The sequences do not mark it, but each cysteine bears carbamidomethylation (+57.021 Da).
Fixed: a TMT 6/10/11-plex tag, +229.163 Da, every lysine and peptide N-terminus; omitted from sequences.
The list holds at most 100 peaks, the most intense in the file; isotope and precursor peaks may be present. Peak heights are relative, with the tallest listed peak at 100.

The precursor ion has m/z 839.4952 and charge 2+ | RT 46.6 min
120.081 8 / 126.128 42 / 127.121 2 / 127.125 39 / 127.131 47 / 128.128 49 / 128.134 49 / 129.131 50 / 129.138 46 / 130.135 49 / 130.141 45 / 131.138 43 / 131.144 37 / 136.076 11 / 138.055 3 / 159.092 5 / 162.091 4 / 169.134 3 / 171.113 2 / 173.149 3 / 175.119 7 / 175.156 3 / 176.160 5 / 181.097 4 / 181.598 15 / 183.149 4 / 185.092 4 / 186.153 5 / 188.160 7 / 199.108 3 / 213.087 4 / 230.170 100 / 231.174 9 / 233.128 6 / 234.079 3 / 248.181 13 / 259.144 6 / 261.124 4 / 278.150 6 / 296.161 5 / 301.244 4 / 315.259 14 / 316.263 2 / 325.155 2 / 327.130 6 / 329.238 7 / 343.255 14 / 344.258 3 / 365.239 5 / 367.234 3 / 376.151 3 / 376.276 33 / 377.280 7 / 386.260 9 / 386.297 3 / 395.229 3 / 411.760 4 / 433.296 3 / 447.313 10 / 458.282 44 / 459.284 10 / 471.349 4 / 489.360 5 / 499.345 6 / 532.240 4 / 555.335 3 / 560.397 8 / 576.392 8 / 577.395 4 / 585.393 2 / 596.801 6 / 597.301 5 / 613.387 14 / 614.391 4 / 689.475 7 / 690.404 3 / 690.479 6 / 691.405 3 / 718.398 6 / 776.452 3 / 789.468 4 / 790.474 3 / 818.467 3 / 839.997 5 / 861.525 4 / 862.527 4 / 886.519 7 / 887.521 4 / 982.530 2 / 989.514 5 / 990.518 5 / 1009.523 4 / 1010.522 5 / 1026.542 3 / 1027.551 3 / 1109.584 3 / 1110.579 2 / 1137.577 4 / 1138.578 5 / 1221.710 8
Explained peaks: whole tag 230.170, reporter 129.131, reporter 130.135, reporter 128.134, reporter 128.128, reporter 127.131, reporter 129.138, reporter 130.141, b2 458.282, reporter 131.138, reporter 126.128, reporter 127.125, reporter 131.144, y1 376.276, b1 343.255, a1 315.259, immonium Y 136.076, b2 M+1 459.284, whole tag M+1 231.174, y3 576.392, y4 689.475, y1 M+1 377.280, y4 M+1 690.479, b4 718.398, y2 489.360, b7 M+1 990.518, b7 989.514, y3 M+1 577.395, y6 M+1 862.527, y2-18 471.349, internal PYVGD 532.240, y6 861.525, internal DPY 376.151, a4 690.404, b3 555.335, b1 M+1 344.258, a1 M+1 316.263, reporter 127.121
Matches:
* IDPYVGDISLK	confident, 99%
Theoretical neutral mass: 1676.9755 Da
Mass error: +0.2 ppm
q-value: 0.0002
Precursor neutral mass: 1676.976 Da

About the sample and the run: Species of origin: Rattus norvegicus. The sample: material: whole brain. Proteolysis: trypsin. Mass spectrometer Orbitrap Fusion, fragmentation HCD.